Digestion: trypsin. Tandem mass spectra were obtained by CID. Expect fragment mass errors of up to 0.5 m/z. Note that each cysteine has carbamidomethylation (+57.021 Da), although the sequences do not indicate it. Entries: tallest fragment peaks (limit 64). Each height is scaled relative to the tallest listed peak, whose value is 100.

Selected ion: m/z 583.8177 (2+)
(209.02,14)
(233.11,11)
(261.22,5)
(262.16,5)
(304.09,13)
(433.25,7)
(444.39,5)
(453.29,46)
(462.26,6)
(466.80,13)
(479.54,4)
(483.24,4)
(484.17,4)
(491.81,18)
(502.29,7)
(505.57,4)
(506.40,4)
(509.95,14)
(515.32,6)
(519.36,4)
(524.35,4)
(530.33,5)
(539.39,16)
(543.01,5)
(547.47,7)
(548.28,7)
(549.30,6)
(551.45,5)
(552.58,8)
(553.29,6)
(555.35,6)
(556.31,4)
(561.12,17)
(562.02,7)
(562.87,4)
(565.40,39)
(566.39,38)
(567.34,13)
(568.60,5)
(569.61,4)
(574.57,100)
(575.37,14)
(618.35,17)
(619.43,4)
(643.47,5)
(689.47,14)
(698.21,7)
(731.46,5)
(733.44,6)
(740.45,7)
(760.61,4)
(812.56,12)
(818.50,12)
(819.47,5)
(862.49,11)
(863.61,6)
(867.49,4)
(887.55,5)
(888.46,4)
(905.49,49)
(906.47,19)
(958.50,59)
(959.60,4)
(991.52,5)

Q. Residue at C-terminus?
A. That is arginine (R).

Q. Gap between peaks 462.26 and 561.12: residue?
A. Here the gap is 98.86, a match for valine (V) with its residue mass of 99.07.

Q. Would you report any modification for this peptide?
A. Negative.

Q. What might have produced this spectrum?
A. ALGINHVAESR - 99%

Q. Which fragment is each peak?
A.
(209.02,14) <unknown>
(233.11,11) <unknown>
(261.22,5) <unknown>
(262.16,5) <unknown>
(304.09,13) <unknown>
(433.25,7) <unknown>
(444.39,5) <unknown>
(453.29,46) <b9++>
(462.26,6) <y4>
(466.80,13) <unknown>
(479.54,4) <unknown>
(483.24,4) <unknown>
(484.17,4) <unknown>
(491.81,18) <y9++>
(502.29,7) <unknown>
(505.57,4) <unknown>
(506.40,4) <unknown>
(509.95,14) <unknown>
(515.32,6) <unknown>
(519.36,4) <unknown>
(524.35,4) <unknown>
(530.33,5) <unknown>
(539.39,16) <y10-H2O++>
(543.01,5) <unknown>
(547.47,7) <unknown>
(548.28,7) <unknown>
(549.30,6) <unknown>
(551.45,5) <unknown>
(552.58,8) <unknown>
(553.29,6) <unknown>
(555.35,6) <unknown>
(556.31,4) <unknown>
(561.12,17) <y5>
(562.02,7) <y5 iso1>
(562.87,4) <unknown>
(565.40,39) <unknown>
(566.39,38) <unknown>
(567.34,13) <unknown>
(568.60,5) <unknown>
(569.61,4) <unknown>
(574.57,100) <precursor-H2O++>
(575.37,14) <unknown>
(618.35,17) <unknown>
(619.43,4) <unknown>
(643.47,5) <unknown>
(689.47,14) <unknown>
(698.21,7) <unknown>
(731.46,5) <unknown>
(733.44,6) <unknown>
(740.45,7) <unknown>
(760.61,4) <unknown>
(812.56,12) <y7>
(818.50,12) <unknown>
(819.47,5) <unknown>
(862.49,11) <unknown>
(863.61,6) <unknown>
(867.49,4) <unknown>
(887.55,5) <b9-H2O>
(888.46,4) <unknown>
(905.49,49) <b9>
(906.47,19) <b9 iso1>
(958.50,59) <unknown>
(959.60,4) <unknown>
(991.52,5) <unknown>

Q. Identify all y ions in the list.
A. y4, y5, y7 and y9.

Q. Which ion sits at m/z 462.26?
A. Peak m/z 462.26 -> y4: the last 4 residues (AESR), charge 1+.

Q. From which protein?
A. Uncharacterized protein (NWMN_2079, A0A0H3KE98), residues 48 to 58.

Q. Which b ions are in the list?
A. b9.